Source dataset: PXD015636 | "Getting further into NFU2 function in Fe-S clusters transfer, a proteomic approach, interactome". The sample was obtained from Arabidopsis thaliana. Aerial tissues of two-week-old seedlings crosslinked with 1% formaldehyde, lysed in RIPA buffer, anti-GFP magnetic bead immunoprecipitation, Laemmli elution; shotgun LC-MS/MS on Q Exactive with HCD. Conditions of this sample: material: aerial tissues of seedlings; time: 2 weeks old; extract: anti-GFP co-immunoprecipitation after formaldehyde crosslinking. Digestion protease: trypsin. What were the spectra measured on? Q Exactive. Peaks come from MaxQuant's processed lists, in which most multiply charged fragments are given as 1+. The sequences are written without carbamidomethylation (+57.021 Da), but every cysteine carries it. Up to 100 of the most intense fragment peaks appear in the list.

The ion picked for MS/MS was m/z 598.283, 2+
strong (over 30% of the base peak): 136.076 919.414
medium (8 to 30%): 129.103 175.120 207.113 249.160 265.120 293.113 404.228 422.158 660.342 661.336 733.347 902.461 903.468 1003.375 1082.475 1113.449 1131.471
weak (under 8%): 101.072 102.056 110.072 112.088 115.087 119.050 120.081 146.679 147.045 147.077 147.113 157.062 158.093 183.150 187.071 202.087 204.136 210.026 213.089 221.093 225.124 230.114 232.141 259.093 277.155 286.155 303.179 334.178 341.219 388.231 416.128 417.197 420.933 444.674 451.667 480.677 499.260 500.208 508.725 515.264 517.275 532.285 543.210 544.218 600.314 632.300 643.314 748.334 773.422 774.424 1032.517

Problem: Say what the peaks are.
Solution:
175.120 y1 +R
388.231 y3 +VN
517.275 y4 +E
632.300 y5 +D
733.347 y6 +T
919.414 y8 +GE
1082.475 y9 +Y
277.155 b2 +IY
334.178 b3 +G
158.093 y1-NH3
499.260 y4-H2O
249.160 a2
187.071 internal GE
221.093 internal YG
102.056 immonium E
112.088 immonium R-NH3
136.076 immonium Y

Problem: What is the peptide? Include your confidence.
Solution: IYGETDEVNR
P(correct): 0.99

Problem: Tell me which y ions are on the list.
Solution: y1, y3, y4, y5, y6, y8 and y9.